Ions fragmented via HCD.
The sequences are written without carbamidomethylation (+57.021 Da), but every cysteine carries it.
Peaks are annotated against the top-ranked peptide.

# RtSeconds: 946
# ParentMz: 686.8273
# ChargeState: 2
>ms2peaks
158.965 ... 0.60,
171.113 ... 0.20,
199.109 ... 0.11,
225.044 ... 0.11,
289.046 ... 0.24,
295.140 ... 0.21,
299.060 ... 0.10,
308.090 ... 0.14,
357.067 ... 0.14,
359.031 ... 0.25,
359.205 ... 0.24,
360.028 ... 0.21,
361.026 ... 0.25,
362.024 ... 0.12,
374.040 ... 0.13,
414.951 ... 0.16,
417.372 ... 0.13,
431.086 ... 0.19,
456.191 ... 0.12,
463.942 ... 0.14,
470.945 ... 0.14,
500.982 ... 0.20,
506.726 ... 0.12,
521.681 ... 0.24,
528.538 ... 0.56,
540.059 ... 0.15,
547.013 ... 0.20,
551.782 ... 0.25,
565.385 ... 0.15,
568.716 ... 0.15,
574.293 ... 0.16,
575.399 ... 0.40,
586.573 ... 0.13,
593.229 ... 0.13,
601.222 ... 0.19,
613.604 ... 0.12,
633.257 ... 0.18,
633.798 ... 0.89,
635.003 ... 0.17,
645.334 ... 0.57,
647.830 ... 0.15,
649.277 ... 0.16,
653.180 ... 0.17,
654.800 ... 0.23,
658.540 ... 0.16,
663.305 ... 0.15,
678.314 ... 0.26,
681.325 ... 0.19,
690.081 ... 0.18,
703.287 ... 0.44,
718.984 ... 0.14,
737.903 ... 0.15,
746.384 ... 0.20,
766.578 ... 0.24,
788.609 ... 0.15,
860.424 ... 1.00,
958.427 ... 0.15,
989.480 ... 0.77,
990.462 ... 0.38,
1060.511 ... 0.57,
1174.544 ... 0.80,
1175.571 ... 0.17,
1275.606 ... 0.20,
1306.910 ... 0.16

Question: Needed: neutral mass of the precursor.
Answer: It comes to 1371.640 Da, via (m/z − 1.00728) × 2.

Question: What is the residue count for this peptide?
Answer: 13 residues long.

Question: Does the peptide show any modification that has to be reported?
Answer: No.

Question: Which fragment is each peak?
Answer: 359.205 = y3 +SPR; 574.293 = y5 +SQ; 645.334 = y6 +A; 746.384 = y7 +T; 860.424 = y8 +N; 989.480 = y9 +E; 1060.511 = y10 +A; 1174.544 = y11 +N; 1275.606 = y12 +T; 199.109 = b2 +PT; 295.140 = b3-H2O; 171.113 = a2; 678.314 = prec-NH3++

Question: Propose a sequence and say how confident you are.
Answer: PTNAENTASQSPR, near certain